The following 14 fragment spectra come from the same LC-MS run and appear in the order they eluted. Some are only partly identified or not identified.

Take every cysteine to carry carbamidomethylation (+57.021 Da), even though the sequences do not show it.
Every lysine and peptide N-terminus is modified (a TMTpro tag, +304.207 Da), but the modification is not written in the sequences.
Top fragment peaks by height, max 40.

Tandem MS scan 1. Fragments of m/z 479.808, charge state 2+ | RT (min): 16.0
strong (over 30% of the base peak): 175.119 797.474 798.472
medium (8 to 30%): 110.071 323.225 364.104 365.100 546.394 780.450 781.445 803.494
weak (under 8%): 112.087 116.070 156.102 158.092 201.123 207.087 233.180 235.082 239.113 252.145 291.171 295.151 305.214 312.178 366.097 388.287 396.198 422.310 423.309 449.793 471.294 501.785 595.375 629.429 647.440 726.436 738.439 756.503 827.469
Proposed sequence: not identified

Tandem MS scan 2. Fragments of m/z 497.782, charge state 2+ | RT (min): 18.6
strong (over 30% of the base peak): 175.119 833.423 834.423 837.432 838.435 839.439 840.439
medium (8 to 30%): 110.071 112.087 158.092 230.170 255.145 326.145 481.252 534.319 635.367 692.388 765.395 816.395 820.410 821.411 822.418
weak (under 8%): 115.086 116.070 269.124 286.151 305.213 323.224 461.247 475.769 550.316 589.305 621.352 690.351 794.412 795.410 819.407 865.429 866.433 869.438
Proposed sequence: TGATGQR, 0.80 or other, 0.20
Marked peaks: 112.087 [immonium R-NH3], 158.092 [y1-NH3], 175.119 [y1], 286.151 [y2-NH3], 305.213 [cleaved tag], 461.247 [y4], 534.319 [b3], 589.305 [y6], 635.367 [b4], 692.388 [b5]

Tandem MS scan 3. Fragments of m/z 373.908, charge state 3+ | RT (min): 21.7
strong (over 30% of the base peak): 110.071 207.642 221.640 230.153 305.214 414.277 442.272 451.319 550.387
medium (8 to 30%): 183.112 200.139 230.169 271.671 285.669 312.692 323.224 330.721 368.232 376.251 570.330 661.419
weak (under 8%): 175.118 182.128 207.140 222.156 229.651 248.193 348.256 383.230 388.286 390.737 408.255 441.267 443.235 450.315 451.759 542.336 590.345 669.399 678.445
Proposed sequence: none found

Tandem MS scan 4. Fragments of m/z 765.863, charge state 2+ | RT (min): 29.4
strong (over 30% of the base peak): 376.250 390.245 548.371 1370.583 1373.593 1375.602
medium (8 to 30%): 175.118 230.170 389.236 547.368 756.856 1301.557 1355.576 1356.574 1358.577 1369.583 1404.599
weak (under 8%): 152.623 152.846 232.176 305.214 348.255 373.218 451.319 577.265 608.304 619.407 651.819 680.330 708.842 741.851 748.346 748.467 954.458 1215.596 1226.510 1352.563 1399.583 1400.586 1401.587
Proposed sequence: unidentified

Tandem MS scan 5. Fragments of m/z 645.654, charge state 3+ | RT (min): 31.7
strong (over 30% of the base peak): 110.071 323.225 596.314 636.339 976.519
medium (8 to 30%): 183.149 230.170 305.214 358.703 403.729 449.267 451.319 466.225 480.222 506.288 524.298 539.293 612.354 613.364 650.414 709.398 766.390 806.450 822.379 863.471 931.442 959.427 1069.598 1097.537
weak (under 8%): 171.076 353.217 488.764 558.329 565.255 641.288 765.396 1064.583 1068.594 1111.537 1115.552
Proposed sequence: none found

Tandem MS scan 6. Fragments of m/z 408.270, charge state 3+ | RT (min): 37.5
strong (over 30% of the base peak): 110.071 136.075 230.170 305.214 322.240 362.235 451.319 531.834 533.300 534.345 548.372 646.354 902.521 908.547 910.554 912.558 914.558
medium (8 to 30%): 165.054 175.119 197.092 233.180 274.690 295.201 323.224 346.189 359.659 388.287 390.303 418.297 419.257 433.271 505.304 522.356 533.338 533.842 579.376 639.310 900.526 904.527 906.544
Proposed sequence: no confident match

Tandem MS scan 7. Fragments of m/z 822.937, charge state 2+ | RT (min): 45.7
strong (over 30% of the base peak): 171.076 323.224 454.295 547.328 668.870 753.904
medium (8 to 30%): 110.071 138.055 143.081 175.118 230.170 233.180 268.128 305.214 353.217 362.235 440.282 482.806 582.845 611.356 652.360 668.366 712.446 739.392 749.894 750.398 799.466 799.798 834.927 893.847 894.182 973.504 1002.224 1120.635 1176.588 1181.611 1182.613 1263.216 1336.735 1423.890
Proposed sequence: unknown

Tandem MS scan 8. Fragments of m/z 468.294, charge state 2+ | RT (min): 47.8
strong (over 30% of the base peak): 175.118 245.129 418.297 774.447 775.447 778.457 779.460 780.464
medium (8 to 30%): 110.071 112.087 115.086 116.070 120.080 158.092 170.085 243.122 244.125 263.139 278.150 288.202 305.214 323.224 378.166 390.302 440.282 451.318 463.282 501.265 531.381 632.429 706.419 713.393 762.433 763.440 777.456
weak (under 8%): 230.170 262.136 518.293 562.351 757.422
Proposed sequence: no confident match

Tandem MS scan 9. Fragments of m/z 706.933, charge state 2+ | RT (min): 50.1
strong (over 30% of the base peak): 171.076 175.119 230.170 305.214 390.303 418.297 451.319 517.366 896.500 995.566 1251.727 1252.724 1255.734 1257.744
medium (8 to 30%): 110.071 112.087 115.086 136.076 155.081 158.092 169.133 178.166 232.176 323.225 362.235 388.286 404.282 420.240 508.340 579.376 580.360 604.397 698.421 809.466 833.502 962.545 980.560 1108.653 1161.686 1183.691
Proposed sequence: IVSTQEK, 0.75 or other, 0.25
Marked peaks: 305.214 [cleaved tag], 390.303 [a1], 418.297 [b1], 451.319 [y1], 517.366 [b2], 580.360 [y2], 604.397 [b3], 698.421 [precursor-NH3^2], 809.466 [y4], 833.502 [b5], 896.500 [y5], 962.545 [b6], 995.566 [y6]

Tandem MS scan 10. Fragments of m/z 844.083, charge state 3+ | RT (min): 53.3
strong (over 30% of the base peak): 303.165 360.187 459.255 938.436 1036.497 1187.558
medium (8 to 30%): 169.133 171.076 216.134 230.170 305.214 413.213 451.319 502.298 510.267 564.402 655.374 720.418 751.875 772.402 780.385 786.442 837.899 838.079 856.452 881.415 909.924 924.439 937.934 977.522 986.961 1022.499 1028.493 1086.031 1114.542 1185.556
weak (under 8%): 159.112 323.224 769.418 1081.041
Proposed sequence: none found

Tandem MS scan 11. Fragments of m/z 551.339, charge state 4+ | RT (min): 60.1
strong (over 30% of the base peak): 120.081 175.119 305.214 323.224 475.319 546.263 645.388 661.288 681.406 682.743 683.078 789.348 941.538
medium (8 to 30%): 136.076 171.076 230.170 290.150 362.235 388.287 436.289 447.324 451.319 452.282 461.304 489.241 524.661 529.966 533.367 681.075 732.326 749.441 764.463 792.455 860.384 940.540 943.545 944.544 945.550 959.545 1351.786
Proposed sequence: unknown

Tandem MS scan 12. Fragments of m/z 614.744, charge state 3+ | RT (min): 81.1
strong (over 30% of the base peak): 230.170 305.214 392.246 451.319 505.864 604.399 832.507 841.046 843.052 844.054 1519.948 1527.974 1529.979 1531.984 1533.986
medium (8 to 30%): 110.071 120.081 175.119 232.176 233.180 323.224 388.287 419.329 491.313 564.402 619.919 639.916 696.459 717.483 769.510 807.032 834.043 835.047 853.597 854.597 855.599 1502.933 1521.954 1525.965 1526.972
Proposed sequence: VISLEKLK, 0.60 or other, 0.40
Marked peaks: 305.214 [cleaved tag], 451.319 [y1], 564.402 [y2], 604.399 [b3], 619.919 [y5^2], 639.916 [b6^2], 696.459 [b7^2], 717.483 [b4]

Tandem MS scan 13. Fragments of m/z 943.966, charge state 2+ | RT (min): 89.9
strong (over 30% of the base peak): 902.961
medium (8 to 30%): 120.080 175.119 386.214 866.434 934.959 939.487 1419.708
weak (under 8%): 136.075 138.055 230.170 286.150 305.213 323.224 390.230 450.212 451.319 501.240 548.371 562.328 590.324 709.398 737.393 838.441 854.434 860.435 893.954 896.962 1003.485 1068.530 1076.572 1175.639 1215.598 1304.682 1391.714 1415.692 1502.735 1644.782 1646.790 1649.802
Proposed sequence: unknown

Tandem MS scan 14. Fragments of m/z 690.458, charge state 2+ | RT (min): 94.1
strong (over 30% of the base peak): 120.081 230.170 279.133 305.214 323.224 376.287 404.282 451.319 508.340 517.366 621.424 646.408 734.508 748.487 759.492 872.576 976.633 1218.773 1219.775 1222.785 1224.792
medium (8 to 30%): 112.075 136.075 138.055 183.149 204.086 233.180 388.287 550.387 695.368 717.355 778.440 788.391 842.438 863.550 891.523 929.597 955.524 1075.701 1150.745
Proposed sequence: VLEILGK, 0.90
Matched intensity: 53%; Residues whose order the peaks leave open: none
Marked peaks: 305.214 [cleaved tag], 376.287 [a1], 404.282 [b1], 451.319 [y1], 508.340 [y2], 517.366 [b2], 621.424 [y3], 646.408 [b3], 734.508 [y4], 759.492 [b4], 863.550 [y5], 872.576 [b5], 929.597 [b6], 976.633 [y6]

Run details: Organism: Homo sapiens. The protein sample was treated with trypsin for digestion. Spectra were recorded on Orbitrap Exploris 480 using HCD fragmentation.